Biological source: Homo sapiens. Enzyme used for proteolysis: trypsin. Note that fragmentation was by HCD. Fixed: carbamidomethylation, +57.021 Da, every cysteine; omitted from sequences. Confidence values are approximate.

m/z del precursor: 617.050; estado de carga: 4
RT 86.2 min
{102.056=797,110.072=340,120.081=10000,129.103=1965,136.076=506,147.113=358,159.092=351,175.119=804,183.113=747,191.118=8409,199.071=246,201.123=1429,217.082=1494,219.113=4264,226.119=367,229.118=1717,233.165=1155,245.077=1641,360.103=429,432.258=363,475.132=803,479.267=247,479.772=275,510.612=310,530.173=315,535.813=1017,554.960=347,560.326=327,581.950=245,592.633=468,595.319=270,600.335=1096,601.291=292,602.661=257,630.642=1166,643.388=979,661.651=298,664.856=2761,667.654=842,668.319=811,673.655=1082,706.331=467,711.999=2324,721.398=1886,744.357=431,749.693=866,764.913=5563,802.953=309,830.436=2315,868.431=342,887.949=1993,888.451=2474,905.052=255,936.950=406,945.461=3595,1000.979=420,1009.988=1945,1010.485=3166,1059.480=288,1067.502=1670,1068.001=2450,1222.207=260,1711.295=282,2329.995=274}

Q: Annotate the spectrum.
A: 175.119 y1+ +R, 479.267 y8++, 535.813 y9++ +I, 600.335 y10++ +E, 664.856 y11++ +E, 721.398 y12++ +L, 764.913 y13++ +S, 830.436 y14++ +M, 887.949 y15++ +D, 945.461 y16++ +D, 630.642 y16+++, 1009.988 y17++ +E, 673.655 y17+++, 1067.502 y18++ +D, 711.999 y18+++, 749.693 y19+++ +L, 219.113 b2+ +AF, 936.950 y16-NH3++, 1000.979 y17-H2O++, 191.118 a2+, 183.113 internal SL-H2O, 201.123 internal SL, 217.082 internal DE-CO, 229.118 internal LD, 245.077 internal DE, 360.103 internal DED, 475.132 internal DEDD, 102.056 imm(E), 120.081 imm(F), 479.772 y8++ 13C, 888.451 y15++ 13C, 1010.485 y17++ 13C, 1068.001 y18++ 13C

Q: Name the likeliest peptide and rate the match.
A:
1. AFLDEDDMSLEEIKNRQNAAR: secure

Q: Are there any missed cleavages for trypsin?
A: 2 in total, after K14 and R16.

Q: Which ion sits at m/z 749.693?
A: m/z 749.693 is y19+++: the last 19 residues (LDEDDMSLEEIKNRQNAAR), charge 3+.

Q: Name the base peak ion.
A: That peak, m/z 120.081, is imm(F): the immonium ion of phenylalanine.